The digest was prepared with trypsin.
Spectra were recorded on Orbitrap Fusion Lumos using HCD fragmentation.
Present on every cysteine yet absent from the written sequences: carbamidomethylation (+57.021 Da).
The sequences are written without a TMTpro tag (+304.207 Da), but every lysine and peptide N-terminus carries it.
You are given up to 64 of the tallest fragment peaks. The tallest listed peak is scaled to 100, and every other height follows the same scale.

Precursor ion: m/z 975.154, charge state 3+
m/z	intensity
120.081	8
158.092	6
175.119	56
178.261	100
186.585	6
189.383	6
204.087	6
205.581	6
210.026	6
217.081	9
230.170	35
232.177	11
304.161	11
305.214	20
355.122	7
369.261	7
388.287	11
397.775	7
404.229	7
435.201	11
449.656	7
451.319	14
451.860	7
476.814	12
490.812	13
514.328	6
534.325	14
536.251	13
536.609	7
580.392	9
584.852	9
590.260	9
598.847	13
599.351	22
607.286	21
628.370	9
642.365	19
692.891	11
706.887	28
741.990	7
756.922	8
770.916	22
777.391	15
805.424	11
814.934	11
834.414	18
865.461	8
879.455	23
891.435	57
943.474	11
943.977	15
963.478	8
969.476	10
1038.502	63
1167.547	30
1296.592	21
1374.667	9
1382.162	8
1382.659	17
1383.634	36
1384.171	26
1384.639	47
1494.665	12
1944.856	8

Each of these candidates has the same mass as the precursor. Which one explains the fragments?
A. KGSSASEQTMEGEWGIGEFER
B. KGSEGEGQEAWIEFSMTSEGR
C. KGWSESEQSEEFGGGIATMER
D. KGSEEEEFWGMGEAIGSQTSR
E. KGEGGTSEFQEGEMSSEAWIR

Answer: C (KGWSESEQSEEFGGGIATMER). The counts of b and y ions that match are 5 for A, 5 for B, 20 for C, 3 for D and 5 for E.

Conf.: 99%
Peak annotations:
y1	175.119
y2	304.161
y3	435.201
y4	536.251
y5	607.286
y7	777.391
y8	834.414
y9	891.435
y10	1038.502
y11	1167.547
y12	1296.592
b1++	369.261
b2++	397.775
b3++	490.812
b4++	534.325
b5++	598.847
b6++	642.365
b7++	706.887
b8++	770.916
b11++	943.474
y1-NH3	158.092
y5-NH3	590.260
y14-NH3	1494.665
b9-H2O++	805.424
prec-NH3+++	969.476
internal SE	217.081
immonium F	120.081
whole tag	305.214
b11++ isotope	943.977